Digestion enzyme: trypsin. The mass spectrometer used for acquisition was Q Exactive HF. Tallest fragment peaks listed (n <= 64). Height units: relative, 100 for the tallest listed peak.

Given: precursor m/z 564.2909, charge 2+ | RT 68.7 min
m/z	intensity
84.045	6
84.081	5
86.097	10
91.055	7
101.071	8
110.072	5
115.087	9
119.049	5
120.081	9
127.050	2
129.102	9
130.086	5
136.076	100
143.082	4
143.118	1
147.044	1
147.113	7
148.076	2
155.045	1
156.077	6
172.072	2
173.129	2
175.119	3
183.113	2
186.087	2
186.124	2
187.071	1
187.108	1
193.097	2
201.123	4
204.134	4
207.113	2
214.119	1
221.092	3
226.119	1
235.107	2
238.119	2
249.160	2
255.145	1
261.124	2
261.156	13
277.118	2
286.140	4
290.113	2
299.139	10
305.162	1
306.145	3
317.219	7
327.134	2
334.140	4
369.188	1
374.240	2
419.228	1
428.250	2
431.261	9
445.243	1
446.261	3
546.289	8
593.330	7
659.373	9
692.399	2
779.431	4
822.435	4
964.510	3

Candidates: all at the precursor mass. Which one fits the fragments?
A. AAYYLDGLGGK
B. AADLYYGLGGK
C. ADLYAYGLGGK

A

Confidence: 0.99
Matched peaks: 136.076 (Y immonium) | 261.156 (y3) | 86.097 (L/I immonium) | 299.139 (internal-YY-CO) | 431.261 (y5) | 115.087 (a2) | 659.373 (y7) | 129.102 (y1-H2O) | 546.289 (y6) | 147.113 (y1) | 130.086 (y1-NH3) | 84.081 (K-NH3 immonium) | 822.435 (y8) | 286.140 (internal-LDG) | 143.082 (b2) | 204.134 (y2) | 306.145 (b3) | 207.113 (internal-AY-CO) | 374.240 (y4) | 186.124 (y2-H2O) | 327.134 (internal-YY) | 235.107 (internal-AY) | 187.108 (y2-NH3)